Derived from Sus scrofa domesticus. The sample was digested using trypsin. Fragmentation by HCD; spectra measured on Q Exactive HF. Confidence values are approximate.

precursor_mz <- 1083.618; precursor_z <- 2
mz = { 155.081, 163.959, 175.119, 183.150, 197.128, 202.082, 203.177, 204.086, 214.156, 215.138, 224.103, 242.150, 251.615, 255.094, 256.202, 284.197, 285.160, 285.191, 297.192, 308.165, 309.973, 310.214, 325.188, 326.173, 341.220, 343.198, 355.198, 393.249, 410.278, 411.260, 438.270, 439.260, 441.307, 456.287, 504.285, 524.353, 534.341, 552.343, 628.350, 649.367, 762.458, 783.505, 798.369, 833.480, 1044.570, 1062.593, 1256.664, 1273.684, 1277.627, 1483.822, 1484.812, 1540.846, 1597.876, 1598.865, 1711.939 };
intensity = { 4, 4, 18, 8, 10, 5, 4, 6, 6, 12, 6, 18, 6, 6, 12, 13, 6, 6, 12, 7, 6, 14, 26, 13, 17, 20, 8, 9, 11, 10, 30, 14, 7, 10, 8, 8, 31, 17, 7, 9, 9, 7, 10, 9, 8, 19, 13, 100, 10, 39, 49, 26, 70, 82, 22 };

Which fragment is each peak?
internal-GP 155.081, y1 175.119, internal-LT-H2O 197.128, a2 214.156, internal-LT 215.138, b2 242.150, internal-LLG 284.197, b3-H2O 325.188, b3-NH3 326.173, internal-LLGG 341.220, b3 343.198, b4-H2O 438.270, b4-NH3 439.260, internal-LTLL 441.307, b4 456.287, y4 534.341, b5-NH3 552.343, y12-H2O^2+ 628.350, y5 649.367, y6 762.458, y7 833.480, y10-H2O 1044.570, y10 1062.593, y12-NH3 1256.664, y12 1273.684, y14 1483.822, y15 1540.846, y16 1597.876

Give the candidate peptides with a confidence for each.
QLTLLGGPIPNTGAALDFVLR
Conf.: almost certain

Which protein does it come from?
Collagen alpha-3(VI) chain (COL6A3, A0A8D0XST9), residues 1096 to 1116 (not unique: other genes encoding it, 97).

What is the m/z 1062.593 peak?
For m/z 1062.593, the assignment is y10: the last 10 residues (TGAALDFVLR), charge 1+.

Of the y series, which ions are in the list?
y1, y4, y5, y6, y7, y10, y12, y14, y15 and y16.